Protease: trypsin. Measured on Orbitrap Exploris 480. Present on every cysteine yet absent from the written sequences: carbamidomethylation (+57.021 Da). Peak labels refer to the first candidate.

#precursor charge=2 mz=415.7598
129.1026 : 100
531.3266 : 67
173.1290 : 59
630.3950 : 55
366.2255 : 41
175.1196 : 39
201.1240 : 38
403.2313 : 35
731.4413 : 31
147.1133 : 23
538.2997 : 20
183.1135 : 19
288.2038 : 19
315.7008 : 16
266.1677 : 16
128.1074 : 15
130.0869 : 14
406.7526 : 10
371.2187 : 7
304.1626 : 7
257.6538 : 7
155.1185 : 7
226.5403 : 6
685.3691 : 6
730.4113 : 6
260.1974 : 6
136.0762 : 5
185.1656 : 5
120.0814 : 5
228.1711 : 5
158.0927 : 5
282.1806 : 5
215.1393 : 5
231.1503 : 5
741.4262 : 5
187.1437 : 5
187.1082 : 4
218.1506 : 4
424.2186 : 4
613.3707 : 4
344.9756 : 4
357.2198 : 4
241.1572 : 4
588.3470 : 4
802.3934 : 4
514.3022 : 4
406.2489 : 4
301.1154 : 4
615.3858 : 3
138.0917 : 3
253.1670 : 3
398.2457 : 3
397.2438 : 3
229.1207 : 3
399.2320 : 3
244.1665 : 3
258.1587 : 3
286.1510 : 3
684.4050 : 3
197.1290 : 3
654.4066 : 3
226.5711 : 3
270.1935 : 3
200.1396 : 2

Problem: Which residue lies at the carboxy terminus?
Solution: Arginine, i.e. R.

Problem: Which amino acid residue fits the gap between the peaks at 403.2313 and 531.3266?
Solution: gap=128.0953; residue=lysine (K); residue mass=128.0950

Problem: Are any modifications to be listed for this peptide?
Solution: No, there is none to report.

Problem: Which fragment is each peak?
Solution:
175.1196 → y1
304.1626 → y2
403.2313 → y3
531.3266 → y4
266.1677 → y4++
630.3950 → y5
315.7008 → y5++
731.4413 → y6
366.2255 → y6++
201.1240 → b2
158.0927 → y1-NH3
286.1510 → y2-H2O
514.3022 → y4-NH3
257.6538 → y4-NH3++
613.3707 → y5-NH3
357.2198 → y6-H2O++
183.1135 → b2-H2O
282.1806 → b3-H2O
173.1290 → a2
406.7526 → parent-H2O++
228.1711 → int(VK)
229.1207 → int(VE)

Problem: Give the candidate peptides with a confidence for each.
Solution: VTVKVER
Match confidence: very high
Alternatives: none in contention